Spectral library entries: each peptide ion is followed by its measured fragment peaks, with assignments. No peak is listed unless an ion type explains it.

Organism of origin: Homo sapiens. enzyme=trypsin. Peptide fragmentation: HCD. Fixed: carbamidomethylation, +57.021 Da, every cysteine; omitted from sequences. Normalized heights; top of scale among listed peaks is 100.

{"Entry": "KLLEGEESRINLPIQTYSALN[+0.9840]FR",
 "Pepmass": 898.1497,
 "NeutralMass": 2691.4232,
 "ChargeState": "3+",
 "mz": [120.081, 136.076, 242.187, 322.187, 655.842, 691.886, 708.371, 796.957, 860.982, 871.433, 892.472, 947.515, 972.478, 1100.539, 1105.067, 1169.588, 1186.127, 1226.138, 1282.679, 1310.675, 1382.760],
 "height": [16, 25, 12, 100, 11, 23, 25, 11, 11, 14, 19, 12, 21, 20, 39, 33, 20, 52, 28, 21, 16],
 "annotation": ["imm(F)", "imm(Y)", "b2+", "y2+", "y11++", "b12++", "y6+", "b14++", "b15++", "y7+", "parent-NH3+++", "y16++", "y8+", "y9+", "y19++", "y20++", "b21++", "y21++", "y22++", "y11+", "b12+"]}
Chance of being right: 99%

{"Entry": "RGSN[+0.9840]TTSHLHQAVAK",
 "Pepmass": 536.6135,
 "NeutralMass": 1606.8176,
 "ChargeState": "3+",
 "mz": [110.071, 129.102, 130.086, 147.113, 218.150, 266.125, 416.188, 421.691, 436.230, 478.234, 546.763, 610.792, 646.311, 653.372, 687.303, 695.845, 705.316, 766.457, 842.376, 927.465, 955.459],
 "height": [94, 95, 56, 74, 60, 26, 30, 29, 20, 19, 74, 100, 96, 48, 23, 23, 57, 20, 26, 23, 40],
 "annotation": ["imm(H)", "y1-H2O+", "y1-NH3+", "y1+", "y2+", "internal HQ", "b4+", "b8++", "internal HQAV", "b9++", "b10++", "b11++", "b12++", "y6+", "b7-H2O+", "b13++", "b7+", "y7+", "b8+", "a9+", "b9+"]}
Chance of being right: 99%

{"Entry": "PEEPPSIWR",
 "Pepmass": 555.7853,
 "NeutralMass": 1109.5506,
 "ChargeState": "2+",
 "mz": [175.120, 199.109, 227.104, 356.148, 361.202, 561.317, 658.369, 737.414, 738.403, 755.425, 866.457, 884.475, 1013.513],
 "height": [12, 50, 47, 17, 8, 8, 26, 3, 6, 100, 6, 12, 9],
 "annotation": ["y1+", "a2+", "b2+", "b3+", "y2+", "y4+", "y5+", "y6-H2O+", "y6-NH3+", "y6+", "y7-H2O+", "y7+", "y8+"]}
Chance of being right: 99%

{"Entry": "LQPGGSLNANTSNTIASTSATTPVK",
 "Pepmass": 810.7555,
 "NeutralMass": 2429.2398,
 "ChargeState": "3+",
 "mz": [129.102, 147.113, 197.128, 216.098, 225.124, 242.150, 343.234, 444.282, 526.264, 545.330, 616.368, 703.399, 804.447, 891.479, 944.506, 962.516, 1075.600, 1086.051, 1086.547, 1095.055, 1176.650, 1290.694, 1337.653, 1355.659],
 "height": [5, 10, 5, 5, 17, 59, 42, 14, 7, 9, 15, 20, 19, 48, 9, 100, 20, 9, 13, 10, 9, 7, 8, 6],
 "annotation": ["y1-H2O+", "y1+", "internal PV", "internal NT", "b2-NH3+", "b2+", "y3+", "y4+", "internal PGGSLN", "y5+", "y6+", "y7+", "y8+", "y9+", "y10-H2O+", "y10+", "y11+", "y23-H2O++", "y23-NH3++", "y23++", "y12+", "y13+", "b14-H2O+", "b14+"]}
Chance of being right: 99%